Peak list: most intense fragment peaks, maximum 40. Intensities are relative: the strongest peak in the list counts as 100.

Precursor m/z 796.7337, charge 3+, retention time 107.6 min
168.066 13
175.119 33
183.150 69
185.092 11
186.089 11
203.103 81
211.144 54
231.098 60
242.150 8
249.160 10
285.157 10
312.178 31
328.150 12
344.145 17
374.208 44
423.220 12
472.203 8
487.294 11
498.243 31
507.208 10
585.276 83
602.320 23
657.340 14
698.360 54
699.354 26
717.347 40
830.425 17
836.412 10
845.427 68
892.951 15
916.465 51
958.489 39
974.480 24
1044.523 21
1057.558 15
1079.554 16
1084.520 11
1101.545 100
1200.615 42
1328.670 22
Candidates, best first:
1. TEPLYLDDLQVGQAFLSGEHR - high
Molecular formula: C106H162N28O35
Mass error: +1.5 ppm
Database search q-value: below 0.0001
Protein match: MaoC domain protein dehydratase (Pden_4680, A1BB47)
Position in protein: 7-27
Residues the ladder does not order: T1-E2, D7-L9, G18-E19
Fragment ions:
| m/z | ion |
|---|---|
| 175.12 | y_1+ +R |
| 312.18 | y_2+ +H |
| 498.24 | y_4+ +GE |
| 585.28 | y_5+ +S |
| 698.36 | y_6+ +L |
| 845.43 | y_7+ +F |
| 423.22 | y_7++ |
| 916.47 | y_8+ +A |
| 1044.52 | y_9+ +Q |
| 1101.55 | y_10+ +G |
| 1200.62 | y_11+ +V |
| 1328.67 | y_12+ +Q |
| 836.41 | y_15++ +DDL |
| 892.95 | y_16++ +L |
| 974.48 | y_17++ +Y |
| 1079.55 | y_19++ +PL |
| 231.10 | b_2+ +TE |
| 328.15 | b_3+ +P |
| 1084.52 | y_10-NH3+ |
| 203.10 | a_2+ |
| 183.15 | int(PL-CO) |
| 186.09 | int(GQ) |
| 211.14 | int(PL) |
| 242.15 | int(LQ) |
| 285.16 | int(QVG) |
| 344.15 | int(LDD) |
| 374.21 | int(PLY) |
| 472.20 | int(DDLQ) |
| 487.29 | int(PLYL) |
| 507.21 | int(YLDD) |
| 602.32 | int(PLYLD) |
| 717.35 | int(PLYLDD) |

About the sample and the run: The sample under study is from Paracoccus denitrificans PD1222. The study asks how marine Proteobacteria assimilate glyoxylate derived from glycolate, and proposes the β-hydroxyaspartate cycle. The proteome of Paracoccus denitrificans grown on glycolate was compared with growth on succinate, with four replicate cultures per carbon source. Recorded for this sample: strain: PD1222; material: cells; time: mid-exponential phase; extract: SDS lysate, tryptic peptides (SP3). The proteins underwent trypsin digestion. These spectra were measured on Q Exactive.